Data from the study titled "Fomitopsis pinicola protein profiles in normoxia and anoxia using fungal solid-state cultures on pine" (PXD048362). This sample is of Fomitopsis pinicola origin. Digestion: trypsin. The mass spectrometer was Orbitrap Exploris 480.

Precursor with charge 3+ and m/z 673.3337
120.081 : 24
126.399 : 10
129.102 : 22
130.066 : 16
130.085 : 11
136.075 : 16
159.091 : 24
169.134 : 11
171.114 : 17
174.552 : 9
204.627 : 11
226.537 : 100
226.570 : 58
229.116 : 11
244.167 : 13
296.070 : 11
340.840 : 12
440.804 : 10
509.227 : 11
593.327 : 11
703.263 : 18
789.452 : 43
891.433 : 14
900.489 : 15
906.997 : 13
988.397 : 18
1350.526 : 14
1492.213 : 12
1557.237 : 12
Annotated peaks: 593.327 y5 | 789.452 y7 +PV | 703.263 b6 | 988.397 b9 +LDG | 129.102 y1-18 | 130.085 y1-17 | 900.489 y8-17 | 120.081 imm. F | 136.075 imm. Y
Interpretation: EHGDTYLDGIQPVFDALK
Confidence in the match: 60%
Lower-ranked matches: none
Precursor neutral mass: 2016.979 Da